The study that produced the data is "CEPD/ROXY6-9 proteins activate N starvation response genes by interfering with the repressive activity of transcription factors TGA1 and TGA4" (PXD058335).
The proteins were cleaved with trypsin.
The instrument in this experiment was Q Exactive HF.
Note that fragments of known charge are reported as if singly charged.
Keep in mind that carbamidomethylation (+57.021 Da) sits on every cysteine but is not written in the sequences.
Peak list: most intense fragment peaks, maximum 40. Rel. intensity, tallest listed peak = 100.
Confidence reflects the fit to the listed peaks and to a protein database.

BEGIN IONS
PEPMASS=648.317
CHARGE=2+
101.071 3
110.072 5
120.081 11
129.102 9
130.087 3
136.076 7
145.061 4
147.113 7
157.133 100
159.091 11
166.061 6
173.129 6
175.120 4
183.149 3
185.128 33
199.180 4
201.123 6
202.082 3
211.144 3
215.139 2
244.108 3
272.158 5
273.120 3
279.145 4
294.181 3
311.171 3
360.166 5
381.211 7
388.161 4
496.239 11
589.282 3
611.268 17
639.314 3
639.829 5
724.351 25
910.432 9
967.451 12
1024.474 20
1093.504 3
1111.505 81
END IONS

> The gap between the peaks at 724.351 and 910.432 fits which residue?
The gap equals 186.081 and corresponds to tryptophan (W), which has a residue mass of 186.079.

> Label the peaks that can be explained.
120.08 [Imm-F] | 129.10 [y1-H2O] | 130.09 [y1-NH3] | 145.06 [int(SG)] | 147.11 [y1] | 157.13 [a2] | 159.09 [Imm-W] | 173.13 [int(IS-CO)] | 185.13 [b2] | 201.12 [int(IS)] | 202.08 [int(SGG)] | 244.11 [int(GW)] | 272.16 [b3] | 294.18 [y2] | 311.17 [b4-H2O] | 381.21 [y3] | 388.16 [int(SGGW)] | 496.24 [y4] | 611.27 [y5] | 639.31 [parent-H2O++] | 724.35 [y6] | 910.43 [y7] | 967.45 [y8] | 1024.47 [y9] | 1093.50 [y10-H2O] | 1111.51 [y10]

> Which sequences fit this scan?
AISGGWLDDSFK (prob. 0.99)

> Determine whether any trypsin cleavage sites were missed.
No.

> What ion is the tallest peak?
m/z 157.133, ion a2, the first 2 residues (AI), charge 1+, minus CO.

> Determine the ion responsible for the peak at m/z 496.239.
m/z 496.239: y4, the last 4 residues (DSFK), charge 1+.

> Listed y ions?
y1, y2, y3, y4, y5, y6, y7, y8, y9 and y10.